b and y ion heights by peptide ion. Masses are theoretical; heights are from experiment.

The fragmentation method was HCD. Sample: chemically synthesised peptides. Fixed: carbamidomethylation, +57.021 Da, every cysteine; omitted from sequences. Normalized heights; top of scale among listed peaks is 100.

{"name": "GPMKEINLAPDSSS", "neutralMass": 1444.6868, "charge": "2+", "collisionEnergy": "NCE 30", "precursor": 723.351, "x": [155.081, 193.082, 280.114, 286.122, 385.697, 395.141, 414.217, 442.239, 477.758, 492.194, 543.260, 563.231, 656.344, 770.387, 883.471, 954.508, 1166.587, 1253.620], "int": [3, 7, 5, 2, 2, 2, 6, 3, 1, 100, 5, 20, 8, 7, 13, 47, 2, 1], "annotation": ["b2", "y2", "y3", "b3", "b7 2+", "y4", "b4", "b8 2+", "b9 2+", "y5", "b5", "y6", "b6", "b7", "b8", "b9", "b11", "b12"]}

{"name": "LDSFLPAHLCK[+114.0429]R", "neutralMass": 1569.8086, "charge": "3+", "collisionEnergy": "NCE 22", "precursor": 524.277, "x": [229.118, 316.150, 414.219, 463.219, 498.264, 554.806, 576.303, 577.287, 628.340, 671.856, 690.372, 729.370, 827.430, 995.520], "int": [31, 5, 2, 2, 40, 30, 2, 2, 16, 100, 2, 41, 1, 3], "annotation": ["b2", "b3", "y5 2+", "b4", "y7 2+", "y8 2+", "b5", "y3", "y9 2+", "y10 2+", "y4", "y11 2+", "y5", "y7"]}

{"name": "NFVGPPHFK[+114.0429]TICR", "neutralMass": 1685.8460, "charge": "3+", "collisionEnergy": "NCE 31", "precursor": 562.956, "x": [175.119, 262.119, 335.150, 361.187, 448.234, 469.747, 538.277, 549.281, 586.803, 635.330, 663.840, 713.375, 786.909, 791.419, 938.488, 1075.547, 1172.599], "int": [3, 23, 2, 13, 2, 1, 13, 6, 15, 64, 100, 64, 3, 8, 11, 8, 17], "annotation": ["y1", "b2", "y2", "b3", "y3", "y6 2+", "y7 2+", "y4", "y8 2+", "y9 2+", "y10 2+", "y11 2+", "y12 2+", "y5", "y6", "y7", "y8"]}